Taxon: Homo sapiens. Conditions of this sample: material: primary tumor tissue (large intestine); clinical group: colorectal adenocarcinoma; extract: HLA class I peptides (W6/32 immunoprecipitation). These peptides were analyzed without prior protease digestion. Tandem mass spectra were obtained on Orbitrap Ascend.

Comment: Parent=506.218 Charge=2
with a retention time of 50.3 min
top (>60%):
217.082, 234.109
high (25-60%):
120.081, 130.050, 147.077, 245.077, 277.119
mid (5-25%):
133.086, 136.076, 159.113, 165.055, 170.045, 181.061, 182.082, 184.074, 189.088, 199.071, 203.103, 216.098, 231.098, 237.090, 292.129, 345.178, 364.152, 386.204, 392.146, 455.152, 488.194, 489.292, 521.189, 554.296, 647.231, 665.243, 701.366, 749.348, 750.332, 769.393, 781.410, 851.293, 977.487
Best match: DEFESGISQ
Conf.: 99%
Also possible: nothing close
Theoretical neutral mass: 1010.4193 Da; Matched intensity: 68%; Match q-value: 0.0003; Taxon: Homo sapiens; Observed mass: 1010.421 Da; Stretches of unproven order: D1-E2, S5-G6
Identified fragments:
y1 +Q	147.077
y2 +S	234.109
b2 +DE	245.077
b3 +F	392.146
b4 +E	521.189
b6 +SG	665.243
y1-NH3	130.050
y2-H2O	216.098
y4-H2O	386.204
y7-H2O	749.348
y7-NH3	750.332
b6-H2O	647.231
a2	217.082
a3	364.152
internal EF	277.119
internal SGIS	345.178
immonium F	120.081